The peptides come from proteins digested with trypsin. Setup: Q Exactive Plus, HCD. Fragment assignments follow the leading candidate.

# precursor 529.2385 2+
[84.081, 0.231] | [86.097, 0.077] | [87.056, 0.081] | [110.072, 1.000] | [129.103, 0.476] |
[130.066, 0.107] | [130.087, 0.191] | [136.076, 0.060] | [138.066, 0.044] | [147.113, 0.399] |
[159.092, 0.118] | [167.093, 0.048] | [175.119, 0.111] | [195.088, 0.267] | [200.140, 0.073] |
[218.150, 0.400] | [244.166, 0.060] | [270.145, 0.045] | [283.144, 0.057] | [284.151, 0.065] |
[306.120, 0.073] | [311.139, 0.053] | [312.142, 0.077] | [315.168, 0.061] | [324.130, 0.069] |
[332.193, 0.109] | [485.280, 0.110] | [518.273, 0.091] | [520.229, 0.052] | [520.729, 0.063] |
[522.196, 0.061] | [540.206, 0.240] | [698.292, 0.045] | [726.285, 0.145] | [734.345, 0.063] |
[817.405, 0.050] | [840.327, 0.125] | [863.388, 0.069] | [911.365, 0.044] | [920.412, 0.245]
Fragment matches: 147.113 is y1, 218.150 is y2, 332.193 is y3, 518.273 is y4, 734.345 is y6, 863.388 is y7, 920.412 is y8, 195.088 is b2, 324.130 is b3, 540.206 is b5, 726.285 is b6, 840.327 is b7, 911.365 is b8, 129.103 is y1-H2O, 130.087 is y1-NH3, 200.140 is y2-H2O, 315.168 is y3-NH3, 306.120 is b3-H2O, 522.196 is b5-H2O, 167.093 is a2, 698.292 is a6, 520.229 is precursor-H2O^2, 520.729 is precursor-NH3^2, 84.081 is immonium K-NH3, 87.056 is immonium N, 110.072 is immonium H, 159.092 is immonium W
First choice: HGESEWNAK
P(correct): 99%
Not ruled out: none close
PTMs: none; Mass error: -0.0 ppm; Bond coverage: 7 of 8; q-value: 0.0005; Neutral mass: 1056.462 Da; Order not fixed by the main ion series: S4-E5